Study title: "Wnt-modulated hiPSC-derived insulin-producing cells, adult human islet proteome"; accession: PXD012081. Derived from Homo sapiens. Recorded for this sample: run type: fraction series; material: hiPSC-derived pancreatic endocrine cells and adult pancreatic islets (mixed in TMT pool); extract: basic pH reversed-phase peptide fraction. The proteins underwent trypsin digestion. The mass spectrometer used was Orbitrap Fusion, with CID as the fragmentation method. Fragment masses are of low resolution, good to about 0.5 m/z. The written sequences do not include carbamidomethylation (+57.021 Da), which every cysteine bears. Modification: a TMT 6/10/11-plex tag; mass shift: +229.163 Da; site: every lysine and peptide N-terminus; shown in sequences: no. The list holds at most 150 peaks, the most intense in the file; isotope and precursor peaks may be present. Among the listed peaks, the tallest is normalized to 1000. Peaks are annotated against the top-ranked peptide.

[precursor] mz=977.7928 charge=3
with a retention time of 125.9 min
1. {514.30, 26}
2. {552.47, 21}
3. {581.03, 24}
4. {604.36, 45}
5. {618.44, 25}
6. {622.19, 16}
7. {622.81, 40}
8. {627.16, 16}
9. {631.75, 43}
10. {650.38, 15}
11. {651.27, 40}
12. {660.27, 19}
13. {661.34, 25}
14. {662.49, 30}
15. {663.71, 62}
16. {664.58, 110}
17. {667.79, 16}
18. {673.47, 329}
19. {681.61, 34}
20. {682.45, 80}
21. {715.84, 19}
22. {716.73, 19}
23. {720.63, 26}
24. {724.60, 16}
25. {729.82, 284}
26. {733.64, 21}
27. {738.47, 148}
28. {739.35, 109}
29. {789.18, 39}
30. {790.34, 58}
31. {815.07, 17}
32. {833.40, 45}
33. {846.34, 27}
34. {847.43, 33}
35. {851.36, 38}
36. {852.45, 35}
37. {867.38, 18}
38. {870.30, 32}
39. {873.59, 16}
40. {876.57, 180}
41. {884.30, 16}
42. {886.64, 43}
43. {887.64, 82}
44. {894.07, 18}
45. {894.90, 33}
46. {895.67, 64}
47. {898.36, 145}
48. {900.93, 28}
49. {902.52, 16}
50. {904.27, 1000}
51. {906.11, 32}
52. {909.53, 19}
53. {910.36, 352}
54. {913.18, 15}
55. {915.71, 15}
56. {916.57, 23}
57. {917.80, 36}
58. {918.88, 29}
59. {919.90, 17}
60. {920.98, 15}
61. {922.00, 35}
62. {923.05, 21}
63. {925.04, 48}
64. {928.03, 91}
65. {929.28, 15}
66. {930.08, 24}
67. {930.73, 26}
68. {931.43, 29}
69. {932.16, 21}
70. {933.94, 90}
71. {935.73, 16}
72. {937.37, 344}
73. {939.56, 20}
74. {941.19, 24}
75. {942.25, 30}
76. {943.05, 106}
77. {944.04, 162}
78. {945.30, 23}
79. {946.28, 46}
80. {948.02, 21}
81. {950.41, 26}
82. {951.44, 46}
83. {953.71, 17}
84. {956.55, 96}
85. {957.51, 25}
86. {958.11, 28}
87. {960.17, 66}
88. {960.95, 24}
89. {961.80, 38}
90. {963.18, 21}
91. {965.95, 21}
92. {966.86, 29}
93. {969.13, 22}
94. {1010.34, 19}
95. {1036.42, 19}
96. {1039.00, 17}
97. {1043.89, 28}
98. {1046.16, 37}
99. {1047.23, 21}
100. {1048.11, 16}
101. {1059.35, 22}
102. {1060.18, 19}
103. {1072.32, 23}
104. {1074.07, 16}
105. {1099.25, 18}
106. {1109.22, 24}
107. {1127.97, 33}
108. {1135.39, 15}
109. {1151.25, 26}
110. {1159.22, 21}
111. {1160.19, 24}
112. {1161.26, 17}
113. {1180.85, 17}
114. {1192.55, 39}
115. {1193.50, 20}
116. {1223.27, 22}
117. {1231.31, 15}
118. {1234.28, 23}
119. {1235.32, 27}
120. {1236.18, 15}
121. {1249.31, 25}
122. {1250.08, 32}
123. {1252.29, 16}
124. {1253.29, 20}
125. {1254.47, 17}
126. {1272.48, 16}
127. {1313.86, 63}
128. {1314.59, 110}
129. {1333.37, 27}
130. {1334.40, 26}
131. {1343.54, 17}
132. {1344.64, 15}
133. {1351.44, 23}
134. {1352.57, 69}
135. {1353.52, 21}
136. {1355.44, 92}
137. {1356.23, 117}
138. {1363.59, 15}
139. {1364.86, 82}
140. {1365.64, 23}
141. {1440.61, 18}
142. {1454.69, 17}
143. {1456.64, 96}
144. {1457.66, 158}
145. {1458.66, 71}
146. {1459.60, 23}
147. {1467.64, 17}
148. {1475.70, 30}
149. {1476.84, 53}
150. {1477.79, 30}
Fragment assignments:
1457.66,b11-18
738.47,b11^2
943.05,b23^3
1456.64,y13
1475.70,b11
514.30,b2
Ranked matches:
#1 FHFQGPCGTTLPEALACHENETVS, 0.99
Mods: only the fixed ones | Chemical formula: C124[13C]4H192N33[15N]O41S2 | Theoretical neutral mass: 2930.3530 Da | Bonds covered: 3 of 23 | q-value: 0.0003 | Protein: NAD-dependent protein deacylase sirtuin-5, mitochondrial (SIRT5, Q9NXA8) | Position in protein: 287-310 | Taxon: Homo sapiens | Measured neutral mass: 2930.357 Da | Order not shown by the fragments: F1-H2, F3-L11, P12-V23